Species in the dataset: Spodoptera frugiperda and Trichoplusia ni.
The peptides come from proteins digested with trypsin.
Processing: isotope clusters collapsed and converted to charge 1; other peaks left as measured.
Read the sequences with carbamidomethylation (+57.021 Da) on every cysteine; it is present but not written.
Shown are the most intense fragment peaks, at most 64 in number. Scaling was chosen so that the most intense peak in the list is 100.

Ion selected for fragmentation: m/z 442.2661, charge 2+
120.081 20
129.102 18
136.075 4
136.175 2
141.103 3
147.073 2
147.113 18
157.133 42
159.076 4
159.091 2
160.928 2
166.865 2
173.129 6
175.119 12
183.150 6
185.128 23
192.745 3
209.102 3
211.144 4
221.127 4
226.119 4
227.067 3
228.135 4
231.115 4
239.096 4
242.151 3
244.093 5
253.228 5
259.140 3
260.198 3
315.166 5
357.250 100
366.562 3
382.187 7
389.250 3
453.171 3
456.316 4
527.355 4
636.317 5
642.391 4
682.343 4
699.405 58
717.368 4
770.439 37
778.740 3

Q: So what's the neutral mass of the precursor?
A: The m/z less the proton mass (1.00728), all multiplied by 2, is 882.518 Da.

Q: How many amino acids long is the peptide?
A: Its length is 9 residues.

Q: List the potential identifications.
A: LAGN(deam)AVPLK
Certainty: near certain

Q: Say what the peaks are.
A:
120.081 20 none
129.102 18 y1-H2O
136.075 4 none
136.175 2 none
141.103 3 none
147.073 2 none
147.113 18 y1
157.133 42 a2
159.076 4 none
159.091 2 none
160.928 2 none
166.865 2 none
173.129 6 none
175.119 12 none
183.150 6 int(PL-CO)
185.128 23 b2
192.745 3 none
209.102 3 none
211.144 4 int(PL)
221.127 4 none
226.119 4 none
227.067 3 none
228.135 4 none
231.115 4 none
239.096 4 none
242.151 3 b3
244.093 5 int(AGN(deam))
253.228 5 none
259.140 3 none
260.198 3 y2
315.166 5 none
357.250 100 y3
366.562 3 none
382.187 7 none
389.250 3 none
453.171 3 none
456.316 4 y4
527.355 4 y5
636.317 5 none
642.391 4 y6
682.343 4 none
699.405 58 y7
717.368 4 none
770.439 37 y8
778.740 3 none